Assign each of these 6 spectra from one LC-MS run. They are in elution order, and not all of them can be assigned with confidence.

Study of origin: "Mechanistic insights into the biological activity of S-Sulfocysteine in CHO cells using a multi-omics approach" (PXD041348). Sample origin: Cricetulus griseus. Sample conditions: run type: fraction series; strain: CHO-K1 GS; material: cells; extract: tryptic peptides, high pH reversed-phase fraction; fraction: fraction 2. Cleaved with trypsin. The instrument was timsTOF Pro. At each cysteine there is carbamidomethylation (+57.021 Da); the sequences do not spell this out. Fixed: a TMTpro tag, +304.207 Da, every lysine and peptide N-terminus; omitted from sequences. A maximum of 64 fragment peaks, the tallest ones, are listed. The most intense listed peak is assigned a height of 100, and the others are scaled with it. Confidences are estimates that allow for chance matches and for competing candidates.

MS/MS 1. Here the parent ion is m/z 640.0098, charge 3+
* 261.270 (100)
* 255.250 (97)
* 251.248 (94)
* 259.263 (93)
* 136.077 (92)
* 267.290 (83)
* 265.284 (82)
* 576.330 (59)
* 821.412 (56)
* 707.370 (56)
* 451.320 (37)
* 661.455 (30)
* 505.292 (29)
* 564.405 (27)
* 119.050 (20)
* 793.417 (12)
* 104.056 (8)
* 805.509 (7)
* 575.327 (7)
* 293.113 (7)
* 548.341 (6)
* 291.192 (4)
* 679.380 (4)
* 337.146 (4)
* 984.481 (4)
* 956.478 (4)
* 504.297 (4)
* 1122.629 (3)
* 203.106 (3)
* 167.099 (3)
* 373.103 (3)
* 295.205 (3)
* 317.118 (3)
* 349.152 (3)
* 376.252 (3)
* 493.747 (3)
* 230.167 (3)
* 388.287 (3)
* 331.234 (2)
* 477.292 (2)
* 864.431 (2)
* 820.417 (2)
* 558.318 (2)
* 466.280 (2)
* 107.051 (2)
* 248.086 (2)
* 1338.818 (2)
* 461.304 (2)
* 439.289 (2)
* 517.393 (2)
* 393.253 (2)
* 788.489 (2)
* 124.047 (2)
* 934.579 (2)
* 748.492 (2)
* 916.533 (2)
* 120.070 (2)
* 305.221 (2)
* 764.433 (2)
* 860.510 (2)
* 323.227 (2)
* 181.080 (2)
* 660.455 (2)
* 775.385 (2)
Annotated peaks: 136.077: imm. Y, 331.234: y_3++, 376.252: b_1, 451.320: y_1, 477.292: a_2, 505.292: b_2, 548.341: a_3, 558.318: b_3-H2O, 564.405: y_2, 576.330: b_3, 661.455: y_3, 679.380: a_4, 707.370: b_4, 748.492: y_4, 788.489: y_5-NH3, 793.417: a_5, 805.509: y_5, 821.412: b_5, 916.533: y_6-H2O, 956.478: a_6, 984.481: b_6
Peptide: AEAMNYEGSPIK - 99%

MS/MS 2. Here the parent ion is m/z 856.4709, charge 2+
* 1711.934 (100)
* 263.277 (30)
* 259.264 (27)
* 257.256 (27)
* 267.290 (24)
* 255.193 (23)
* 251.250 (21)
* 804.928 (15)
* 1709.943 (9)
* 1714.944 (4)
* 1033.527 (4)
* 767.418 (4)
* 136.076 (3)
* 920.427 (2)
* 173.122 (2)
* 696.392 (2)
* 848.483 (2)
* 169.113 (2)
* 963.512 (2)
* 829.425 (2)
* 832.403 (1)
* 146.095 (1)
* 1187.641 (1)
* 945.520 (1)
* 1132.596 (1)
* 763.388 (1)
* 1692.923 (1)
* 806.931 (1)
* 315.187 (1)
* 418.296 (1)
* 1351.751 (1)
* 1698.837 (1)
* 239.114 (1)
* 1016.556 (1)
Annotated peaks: 136.076: imm. Y, 418.296: b_1, 696.392: b_3, 767.418: b_4, 945.520: y_5, 1016.556: y_6, 1711.934: precursor
Peptide: LYDATYETK - 55%; alternatively something unlisted - 45%

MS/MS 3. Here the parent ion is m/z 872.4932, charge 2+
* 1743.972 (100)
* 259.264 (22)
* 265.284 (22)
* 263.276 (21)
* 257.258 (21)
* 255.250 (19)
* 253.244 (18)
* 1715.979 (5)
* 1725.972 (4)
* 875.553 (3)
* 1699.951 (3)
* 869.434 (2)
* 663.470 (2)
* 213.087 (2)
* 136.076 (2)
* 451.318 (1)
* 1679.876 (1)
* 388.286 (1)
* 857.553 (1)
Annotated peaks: 136.076: imm. Y, 451.318: y_1, 663.470: y_3, 857.553: y_5-H2O, 869.434: b_6, 875.553: y_5, 1743.972: precursor
Peptide: SSGT(-h2o)SYPDVLK - 10%; alternatively S(-h2o)SGTSYPDVLK - 10%; alternatively SS(-h2o)GTSYPDVLK - 10%; alternatively SSGTS(-h2o)YPDVLK - 10%; alternatively something unlisted - 60%

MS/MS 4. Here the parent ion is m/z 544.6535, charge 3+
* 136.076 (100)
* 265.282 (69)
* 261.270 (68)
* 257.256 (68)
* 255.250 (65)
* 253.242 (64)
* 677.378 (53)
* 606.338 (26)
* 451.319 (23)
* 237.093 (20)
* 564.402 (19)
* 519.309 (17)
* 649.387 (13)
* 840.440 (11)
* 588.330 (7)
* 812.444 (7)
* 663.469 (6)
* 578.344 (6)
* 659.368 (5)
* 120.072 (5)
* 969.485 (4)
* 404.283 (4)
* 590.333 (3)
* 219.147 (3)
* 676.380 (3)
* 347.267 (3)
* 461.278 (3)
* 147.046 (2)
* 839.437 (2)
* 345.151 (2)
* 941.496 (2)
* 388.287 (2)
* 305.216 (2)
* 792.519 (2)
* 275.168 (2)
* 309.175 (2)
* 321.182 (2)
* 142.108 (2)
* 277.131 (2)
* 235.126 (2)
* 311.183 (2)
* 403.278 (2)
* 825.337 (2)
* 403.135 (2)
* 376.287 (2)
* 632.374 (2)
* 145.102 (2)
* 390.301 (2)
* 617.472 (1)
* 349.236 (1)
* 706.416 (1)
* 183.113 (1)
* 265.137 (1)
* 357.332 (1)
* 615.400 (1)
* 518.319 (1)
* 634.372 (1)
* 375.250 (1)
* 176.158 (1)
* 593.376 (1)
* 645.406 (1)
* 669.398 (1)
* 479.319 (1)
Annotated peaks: 136.076: imm. Y, 305.216: whole tag, 376.287: a_1, 404.283: b_1, 451.319: y_1, 519.309: b_2, 564.402: y_2, 578.344: a_3, 588.330: b_3-H2O, 606.338: b_3, 649.387: a_4, 659.368: b_4-H2O, 663.469: y_3, 677.378: b_4, 792.519: y_4, 812.444: a_5, 840.440: b_5, 969.485: b_6
Peptide: VDSAYEVIK - 99%

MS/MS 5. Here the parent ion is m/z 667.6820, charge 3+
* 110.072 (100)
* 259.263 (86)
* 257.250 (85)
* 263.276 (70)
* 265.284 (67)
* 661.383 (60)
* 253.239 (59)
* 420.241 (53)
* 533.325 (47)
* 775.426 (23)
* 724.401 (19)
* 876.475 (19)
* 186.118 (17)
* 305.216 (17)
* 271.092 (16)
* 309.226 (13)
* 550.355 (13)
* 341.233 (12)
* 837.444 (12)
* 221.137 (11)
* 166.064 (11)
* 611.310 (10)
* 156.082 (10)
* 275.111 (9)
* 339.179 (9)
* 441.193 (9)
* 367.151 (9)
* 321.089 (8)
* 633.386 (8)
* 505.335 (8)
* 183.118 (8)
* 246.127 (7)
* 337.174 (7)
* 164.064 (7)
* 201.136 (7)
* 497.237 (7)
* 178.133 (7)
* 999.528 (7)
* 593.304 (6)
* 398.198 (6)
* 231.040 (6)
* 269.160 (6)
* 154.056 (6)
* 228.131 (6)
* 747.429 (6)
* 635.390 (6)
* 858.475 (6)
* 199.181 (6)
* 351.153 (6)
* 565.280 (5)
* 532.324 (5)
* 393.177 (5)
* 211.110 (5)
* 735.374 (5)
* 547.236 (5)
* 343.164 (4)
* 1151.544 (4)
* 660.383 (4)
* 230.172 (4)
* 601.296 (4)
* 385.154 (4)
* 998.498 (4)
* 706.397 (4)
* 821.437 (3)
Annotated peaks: 110.072: imm. H, 269.160: y_2, 305.216: whole tag, 398.198: y_3, 420.241: b_1, 505.335: a_2, 533.325: b_2, 593.304: y_5-H2O, 611.310: y_5, 633.386: a_3, 661.383: b_3, 724.401: y_6, 747.429: a_4, 775.426: b_4, 876.475: b_5
Peptide: DIQNTQCLLNVEHL - 99%

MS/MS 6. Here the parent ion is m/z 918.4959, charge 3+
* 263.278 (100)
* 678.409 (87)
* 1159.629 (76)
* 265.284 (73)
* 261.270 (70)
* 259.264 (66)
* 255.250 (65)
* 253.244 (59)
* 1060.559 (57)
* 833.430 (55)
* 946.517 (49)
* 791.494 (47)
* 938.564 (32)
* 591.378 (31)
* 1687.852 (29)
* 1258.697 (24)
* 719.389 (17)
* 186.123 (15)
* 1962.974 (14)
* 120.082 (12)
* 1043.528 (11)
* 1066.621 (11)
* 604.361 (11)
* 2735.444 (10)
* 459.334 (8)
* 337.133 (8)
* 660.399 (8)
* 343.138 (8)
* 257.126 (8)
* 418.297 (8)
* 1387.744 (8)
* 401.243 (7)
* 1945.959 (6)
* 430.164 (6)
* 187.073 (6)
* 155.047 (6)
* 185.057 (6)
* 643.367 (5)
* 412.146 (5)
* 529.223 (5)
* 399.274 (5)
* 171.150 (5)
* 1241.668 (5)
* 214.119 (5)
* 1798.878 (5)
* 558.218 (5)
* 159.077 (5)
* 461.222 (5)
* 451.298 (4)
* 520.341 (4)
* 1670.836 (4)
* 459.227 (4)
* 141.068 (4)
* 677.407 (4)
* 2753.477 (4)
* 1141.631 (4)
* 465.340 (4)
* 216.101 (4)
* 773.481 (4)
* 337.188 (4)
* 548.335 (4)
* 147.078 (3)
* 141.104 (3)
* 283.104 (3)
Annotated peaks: 120.082: imm. F, 159.077: SA internal, 186.123: NV-CO internal, 187.073: GE internal, 214.119: NV internal, 418.297: b_1, 520.341: y_2, 591.378: y_3, 604.361: b_3, 660.399: y_4-H2O, 678.409: y_4, 719.389: b_4, 773.481: y_5-H2O, 791.494: y_5, 833.430: b_5, 938.564: y_6, 946.517: b_6, 1043.528: b_7-NH3, 1060.559: b_7, 1066.621: y_7, 1159.629: b_8, 1241.668: b_9-NH3, 1258.697: b_9, 1387.744: b_10, 1687.852: b_13, 1798.878: b_14-NH3, 1945.959: b_15-NH3, 1962.974: b_15
Peptide: LGEDNINVVEGNEQFISAS(-h2o)K - 90%